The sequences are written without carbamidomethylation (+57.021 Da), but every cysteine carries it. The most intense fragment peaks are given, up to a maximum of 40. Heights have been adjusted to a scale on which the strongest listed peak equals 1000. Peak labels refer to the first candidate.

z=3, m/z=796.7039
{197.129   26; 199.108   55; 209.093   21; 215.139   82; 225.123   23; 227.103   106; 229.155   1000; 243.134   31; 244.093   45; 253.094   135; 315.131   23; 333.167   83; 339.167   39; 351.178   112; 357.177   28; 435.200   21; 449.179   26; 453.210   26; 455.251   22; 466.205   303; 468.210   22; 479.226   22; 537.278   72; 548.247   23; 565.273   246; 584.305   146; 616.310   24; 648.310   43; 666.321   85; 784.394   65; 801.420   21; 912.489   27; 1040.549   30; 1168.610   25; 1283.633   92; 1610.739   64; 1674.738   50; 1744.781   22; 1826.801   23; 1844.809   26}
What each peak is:
internal PE-CO 199.11
internal PE-H2O 209.09
a2 215.14
b2-H2O 225.12
internal PE 227.10
y2 229.16
b2 243.13
internal NE 244.09
internal NEA 315.13
b3-H2O 339.17
b3 357.18
y4 455.25
b4-H2O 468.21
b7 784.39
b8 912.49
b9 1040.55
b10 1168.61
b11 1283.63
b14-CH4SO 1610.74
b14 1674.74
b16-H2O 1844.81
Best match: ELNEAARKQQDM[Oxidation]EDSTAPEPL
Probability correct: 99%
PTMs: oxidation on M12 | Calculated monoisotopic mass: 2387.0911 Da | Matched intensity: 56% | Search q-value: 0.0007 | Protein: Large ribosomal subunit protein bL28m (mrpl-28, O76606) | Taxon: Caenorhabditis elegans | Order not fixed by the main ion series: E1-L2, E4-R7, M12-D14, S15-A17, P18-E19, P20-L21

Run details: Biological source: Caenorhabditis elegans. Recorded for this sample: strain: syp-4::ha(ie29); gfp::cosa-1(meIs8); genotype: HA-tagged SYP-4, GFP-tagged COSA-1; material: meiotic nuclei from germline; time: young adult (48 hours after L1); medium: peptone-enriched nematode growth medium with E. coli OP50; treatment: bait: anti-HA antibody (SYP-4::HA); extract: anti-HA immunoprecipitation, in-gel digestion. Peptides were produced with chymotrypsin as the protease.